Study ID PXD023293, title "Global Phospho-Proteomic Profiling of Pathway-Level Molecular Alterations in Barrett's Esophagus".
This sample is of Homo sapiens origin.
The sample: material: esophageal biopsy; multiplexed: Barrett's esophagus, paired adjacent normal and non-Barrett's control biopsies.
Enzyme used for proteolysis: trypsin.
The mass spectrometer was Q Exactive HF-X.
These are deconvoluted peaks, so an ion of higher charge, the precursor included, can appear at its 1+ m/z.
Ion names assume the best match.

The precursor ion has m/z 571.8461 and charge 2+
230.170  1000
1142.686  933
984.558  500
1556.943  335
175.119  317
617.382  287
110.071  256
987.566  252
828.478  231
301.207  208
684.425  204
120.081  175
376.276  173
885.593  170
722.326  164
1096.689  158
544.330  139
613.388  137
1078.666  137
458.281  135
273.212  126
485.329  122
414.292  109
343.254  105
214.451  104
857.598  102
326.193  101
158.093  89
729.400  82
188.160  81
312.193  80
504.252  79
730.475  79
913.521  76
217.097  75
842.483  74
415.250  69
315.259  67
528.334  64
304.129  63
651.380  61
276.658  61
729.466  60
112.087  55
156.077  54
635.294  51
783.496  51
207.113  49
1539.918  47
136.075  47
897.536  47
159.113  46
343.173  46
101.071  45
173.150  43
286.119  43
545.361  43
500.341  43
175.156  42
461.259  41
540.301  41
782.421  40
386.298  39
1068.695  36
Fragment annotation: 175.119 y1+ | 729.400 y7+ | 842.483 y8+ | 301.207 b1+ | 414.292 b2+ | 485.329 b3+ | 613.388 b4+ | 684.425 b5+ | 783.496 b6+ | 897.536 b7+ | 158.093 y1-NH3+ | 343.173 y3-NH3+ | 273.212 a1+ | 386.298 a2+ | 1142.686 precursor+ | 101.071 immonium Q | 112.087 immonium R-NH3 | 230.170 intact tag
Best match: (+229.16)-ALAQAVNAR
Chance of being right: 99%
Not ruled out: n/a
Monoisotopic mass: 1141.6770 Da; Protein: Ubiquitin-like modifier-activating enzyme 1 (UBA1, P22314); Protein's organism: Homo sapiens; Neutral mass: 1141.678 Da